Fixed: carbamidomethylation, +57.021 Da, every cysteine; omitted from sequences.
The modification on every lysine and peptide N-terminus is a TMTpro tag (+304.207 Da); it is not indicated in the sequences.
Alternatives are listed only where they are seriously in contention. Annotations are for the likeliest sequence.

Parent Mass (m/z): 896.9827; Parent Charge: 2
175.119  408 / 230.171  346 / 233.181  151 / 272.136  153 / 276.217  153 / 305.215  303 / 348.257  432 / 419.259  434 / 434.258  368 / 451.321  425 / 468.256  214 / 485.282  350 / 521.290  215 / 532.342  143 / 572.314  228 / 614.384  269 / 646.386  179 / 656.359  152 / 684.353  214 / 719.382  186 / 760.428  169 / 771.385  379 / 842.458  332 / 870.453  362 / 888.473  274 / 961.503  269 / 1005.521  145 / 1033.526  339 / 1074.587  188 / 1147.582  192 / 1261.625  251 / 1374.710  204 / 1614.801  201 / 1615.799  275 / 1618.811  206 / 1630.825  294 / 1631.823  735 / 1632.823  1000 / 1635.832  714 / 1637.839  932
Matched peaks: b1 at 419.259 | y1 at 175.119 | y4 at 485.282 | tag ion at 305.215 | precursor-NH3++ at 888.473 | b6 at 961.503 | y11 at 1261.625 | y5 at 572.314 | y4-NH3 at 468.256 | y12 at 1374.710 | y10 at 1147.582 | b7 at 1074.587 | y6 at 719.382 | b3 at 646.386 | b4 at 760.428 | y2-NH3 at 272.136 | b2 at 532.342
Proposed sequence: NLNNSNLFSPVNR
Certainty: 99%
PTMs: only the fixed ones
Elemental formula: C71[13C]7H126N22[15N]2O24
Precursor error: -2.4 ppm
Explained intensity: 32%
Protein: Nuclear pore complex protein Nup98-Nup96 (NUP98, P52948)
Taxon: Homo sapiens

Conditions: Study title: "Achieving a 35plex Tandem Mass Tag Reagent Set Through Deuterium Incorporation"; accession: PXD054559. Sample: Homo sapiens. Sample conditions: material: cells. The digesting enzyme was trypsin. For these spectra the fragmentation method was HCD.